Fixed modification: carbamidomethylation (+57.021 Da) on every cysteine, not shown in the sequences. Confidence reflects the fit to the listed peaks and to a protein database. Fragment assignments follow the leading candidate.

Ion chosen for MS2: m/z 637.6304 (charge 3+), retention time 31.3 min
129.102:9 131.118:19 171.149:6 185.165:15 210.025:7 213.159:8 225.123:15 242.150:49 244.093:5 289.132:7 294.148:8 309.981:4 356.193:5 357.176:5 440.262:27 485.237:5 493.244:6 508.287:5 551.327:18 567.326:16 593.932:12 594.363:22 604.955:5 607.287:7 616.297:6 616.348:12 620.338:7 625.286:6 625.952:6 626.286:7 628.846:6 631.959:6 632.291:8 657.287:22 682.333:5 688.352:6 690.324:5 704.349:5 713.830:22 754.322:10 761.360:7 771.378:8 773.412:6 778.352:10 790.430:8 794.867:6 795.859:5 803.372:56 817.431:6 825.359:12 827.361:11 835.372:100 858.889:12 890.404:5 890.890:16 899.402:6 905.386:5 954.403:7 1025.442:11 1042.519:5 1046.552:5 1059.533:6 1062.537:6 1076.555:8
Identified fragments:
- y2, 294.148
- y4, 493.244
- y5, 607.287
- y6, 754.322
- y7, 825.359
- y8, 954.403
- y9, 1025.442
- y11^2+, 657.287
- y12^2+, 713.830
- y13^2+, 778.352
- y14^2+, 835.372
- y15^2+, 899.402
- b2, 242.150
- b3, 356.193
- b4, 485.237
- y1-H2O, 129.102
- y6-CH4SO, 690.324
- y7-CH4SO, 761.360
- y11-CH4SO^2+, 625.286
- y14-CH4SO^2+, 803.372
- y15-H2O^2+, 890.404
- y15-NH3^2+, 890.890
- b2-NH3, 225.123
- p-CH4SO^3+, 616.297
- p-NH3^3+, 631.959
- int NE, 244.093
- int CK, 289.132
- int NEI, 357.176
- p-NH3^3+ iso1, 632.291
Sequences that fit:
* LQNEICKAEAM[Oxidation]NAQM[Oxidation]K 0.99
Modified residues: oxidation on M11 and oxidation on M15; Molecular formula: C76H131N23O28S3; Monoisotopic mass: 1909.8696 Da; Explained intensity: 58%; Cleavages seen: 12 of 15; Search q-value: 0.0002; Protein: Conserved domain protein (cbdbA1024, A0A916KMN4)

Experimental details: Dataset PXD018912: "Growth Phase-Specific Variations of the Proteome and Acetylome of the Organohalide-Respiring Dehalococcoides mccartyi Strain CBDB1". The origin of the sample is Dehalococcoides mccartyi CBDB1. Urea lysis with freeze/thaw and sonication, DTT/IAA, trypsin digestion, C18 desalting; acetyl-lysine peptides enriched with PTMScan antibody beads; nanoLC C18 100 min gradient, Orbitrap Fusion or Q Exactive HF, HCD data-dependent acquisition. The sample: strain: CBDB1; material: cells; medium: carbonate-buffered synthetic medium with acetate, hydrogen and 1,2,3-trichlorobenzene. The digestion used trypsin.